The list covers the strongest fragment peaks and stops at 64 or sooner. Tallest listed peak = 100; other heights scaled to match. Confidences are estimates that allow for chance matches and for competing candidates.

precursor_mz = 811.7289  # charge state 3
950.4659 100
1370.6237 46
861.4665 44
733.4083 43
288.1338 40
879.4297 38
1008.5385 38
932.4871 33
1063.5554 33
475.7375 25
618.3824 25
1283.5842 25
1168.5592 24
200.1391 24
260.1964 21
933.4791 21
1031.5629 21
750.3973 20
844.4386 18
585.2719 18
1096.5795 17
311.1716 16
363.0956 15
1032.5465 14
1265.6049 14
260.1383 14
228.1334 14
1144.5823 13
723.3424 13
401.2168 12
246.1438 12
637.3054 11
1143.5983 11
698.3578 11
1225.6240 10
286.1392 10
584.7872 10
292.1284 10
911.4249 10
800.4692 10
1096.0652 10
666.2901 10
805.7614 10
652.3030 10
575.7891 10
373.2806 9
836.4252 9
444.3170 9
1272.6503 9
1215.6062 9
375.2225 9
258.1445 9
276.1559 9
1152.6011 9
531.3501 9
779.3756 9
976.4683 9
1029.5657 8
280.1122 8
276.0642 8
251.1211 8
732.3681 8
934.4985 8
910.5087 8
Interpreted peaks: [(260.1964, "y2 +LK"), (373.2806, "y3 +L"), (444.3170, "y4 +A"), (531.3501, "y5 +S"), (618.3824, "y6 +S"), (733.4083, "y7 +D"), (861.4665, "y8 +Q"), (1008.5385, "y9 +F"), (1168.5592, "y10 +C(+57.02)"), (584.7872, "y10^2"), (1283.5842, "y11 +D"), (1370.6237, "y12 +S"), (228.1334, "b2 +NI"), (637.3054, "b7"), (750.3973, "b8 +L"), (879.4297, "b9 +E"), (950.4659, "b10 +A"), (475.7375, "b10^2"), (1063.5554, "b11 +I"), (575.7891, "b12^2 +S"), (1265.6049, "b13 +D"), (844.4386, "y8-17"), (200.1391, "a2"), (276.0642, "int. DC(+57.02)"), (363.0956, "int. SDC(+57.02)")]
First choice: NIGGHSALEAISDC(+57.02)FQDSSALLK (confidence 0.99)
Elemental formula: C103H165N29O37S
Explained intensity: 56%
Cleavages seen: 16 of 22
Protein's organism: Nezara viridula
Residues the ladder does not order: N1-I2, G3-A7, L22-K23
Likely interfering peptide: KLQIMSVVEDEKVSIDELVEK, 3+, precursor 811.11. Ions: y2 276.1559, y3 375.2225, b7 800.4692, y8 932.4871, y9 1031.5629, b11 1272.6503

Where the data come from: Sampled organism(s): Nezara viridula. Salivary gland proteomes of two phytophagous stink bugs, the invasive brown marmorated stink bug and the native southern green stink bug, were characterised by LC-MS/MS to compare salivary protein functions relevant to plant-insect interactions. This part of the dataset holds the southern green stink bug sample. Salivary glands from four mature females dissected, crushed and sonicated in extraction buffer; reduced, alkylated, cleaned up with a 2D Clean-Up Kit, digested in solution with trypsin; LC-MS/MS on Q Exactive Plus, positive ion mode. The sample: material: salivary glands; sex and stage: mature female; extract: soluble protein extract, trypsin digest. Protease for the digest: trypsin. The mass spectrometer used for acquisition was Q Exactive Plus.